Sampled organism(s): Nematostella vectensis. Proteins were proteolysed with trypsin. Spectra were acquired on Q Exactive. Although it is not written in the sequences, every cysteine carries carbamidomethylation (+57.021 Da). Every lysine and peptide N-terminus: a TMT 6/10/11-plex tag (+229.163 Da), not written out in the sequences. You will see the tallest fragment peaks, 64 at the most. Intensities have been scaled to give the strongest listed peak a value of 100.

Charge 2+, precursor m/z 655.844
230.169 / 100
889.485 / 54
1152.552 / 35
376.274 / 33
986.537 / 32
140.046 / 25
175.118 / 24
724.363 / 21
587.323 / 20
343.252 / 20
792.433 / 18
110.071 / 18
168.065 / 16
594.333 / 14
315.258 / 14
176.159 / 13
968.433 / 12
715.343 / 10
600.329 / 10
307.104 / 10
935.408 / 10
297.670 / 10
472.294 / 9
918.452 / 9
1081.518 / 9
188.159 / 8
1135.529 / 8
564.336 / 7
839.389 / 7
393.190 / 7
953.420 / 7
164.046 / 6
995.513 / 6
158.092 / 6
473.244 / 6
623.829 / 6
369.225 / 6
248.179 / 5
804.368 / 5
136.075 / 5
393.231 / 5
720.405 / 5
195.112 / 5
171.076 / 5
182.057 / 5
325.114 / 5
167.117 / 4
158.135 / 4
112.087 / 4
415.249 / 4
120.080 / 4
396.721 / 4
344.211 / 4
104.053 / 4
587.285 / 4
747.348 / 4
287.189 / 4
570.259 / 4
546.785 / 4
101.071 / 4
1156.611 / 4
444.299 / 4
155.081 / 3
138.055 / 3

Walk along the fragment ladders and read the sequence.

The precursor ion (m/z 655.844, charge 2+) has a neutral mass of 1309.673 Da.

With water plus a proton (19.018) as the starting point, the y ladder from the C-terminus reads:
y1 376.274: +357.256 = K(+229.16)
y3 564.336: +188.062 = possibly G + M, or S + T (order not shown)
y4 724.363: +160.027 = C(+57.02)
y5 839.389: +115.026 = D
y6 968.433: +129.044 = E
Gap between the last y ion and the whole peptide (MH+): 342.25 = L/I with the terminal +229.16

b ladder, starting at 1.007 for a proton, read from the N-terminus:
b1 343.252: +342.245 = L/I with the terminal +229.16
b2 472.294: +129.042 = E
b3 587.323: +115.029 = D
b4 747.348: +160.025 = C(+57.02)
b5 804.368: +57.020 = G
b6 935.408: +131.040 = M
Final b -> MH+ less water: 357.26 = K(+229.16)

The peptide that matches is LEDCGMK, with a calculated mass of 1309.678 Da. The ladders do not distinguish L from I.

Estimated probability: 99%
Peaks accounted for: immonium M = 104.05 | intact tag = 230.17 | a1 = 315.26 | b1 = 343.25 | y1 = 376.27 | a2 = 444.30 | b2 = 472.29 | y3 = 564.34 | b3 = 587.32 | y4 = 724.36 | b4 = 747.35 | b5 = 804.37 | y5 = 839.39 | b6 = 935.41 | y6 = 968.43